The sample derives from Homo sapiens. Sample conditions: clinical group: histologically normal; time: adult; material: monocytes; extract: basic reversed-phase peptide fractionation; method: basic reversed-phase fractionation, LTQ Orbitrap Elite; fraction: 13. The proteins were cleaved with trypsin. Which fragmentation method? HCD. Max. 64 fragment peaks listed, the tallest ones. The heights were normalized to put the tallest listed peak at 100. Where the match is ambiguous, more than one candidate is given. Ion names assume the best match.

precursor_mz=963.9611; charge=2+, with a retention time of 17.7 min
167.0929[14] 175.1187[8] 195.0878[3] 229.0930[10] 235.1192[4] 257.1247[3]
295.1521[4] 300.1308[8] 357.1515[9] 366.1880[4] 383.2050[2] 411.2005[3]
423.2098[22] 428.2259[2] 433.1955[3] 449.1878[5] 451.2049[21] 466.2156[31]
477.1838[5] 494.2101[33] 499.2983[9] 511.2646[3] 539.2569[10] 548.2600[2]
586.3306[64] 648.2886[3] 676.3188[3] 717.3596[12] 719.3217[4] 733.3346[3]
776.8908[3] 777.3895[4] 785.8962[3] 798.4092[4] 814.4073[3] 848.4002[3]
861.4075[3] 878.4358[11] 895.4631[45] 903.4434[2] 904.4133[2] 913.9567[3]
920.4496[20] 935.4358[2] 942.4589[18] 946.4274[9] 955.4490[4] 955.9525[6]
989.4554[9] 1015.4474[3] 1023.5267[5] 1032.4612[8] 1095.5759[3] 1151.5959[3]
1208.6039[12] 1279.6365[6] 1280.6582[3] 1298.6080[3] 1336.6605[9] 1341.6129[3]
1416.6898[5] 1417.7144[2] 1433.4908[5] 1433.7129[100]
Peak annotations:
mz,ion
167.09,int GH-CO
175.12,y1
195.09,int GH
229.09,b3
235.12,int HP
257.12,int GAQ
300.13,b4
357.15,b5
411.20,int PGAGGA
466.22,a6
494.21,b6
499.30,y5
586.33,y6
648.29,b8
717.36,y16²⁺
719.32,b9
776.89,y17-H2O²⁺
777.39,y17-H2O²⁺ isotope
785.90,y17²⁺
798.41,y8
814.41,y18²⁺
878.44,y20²⁺
895.46,y9
913.96,y21²⁺
955.45,prec-NH3²⁺
955.95,prec-NH3²⁺ isotope
1023.53,y10
1032.46,b13
1208.60,y13
1279.64,y14
1336.66,y15
1416.69,y16-NH3
1433.71,y16
Leading candidate: [Carbamyl]-GAGAGHPGAGGAQPPDSPAGVR
Probability: 0.99
Next best: none
Modified residues: carbamylation on the N-terminus
Precursor error: -0.8 ppm
Share of listed intensity explained: 71%
Protein match: Beta-1-syntrophin (SNTB1, Q13884)
Species: Homo sapiens
Neutral mass: 1925.908 Da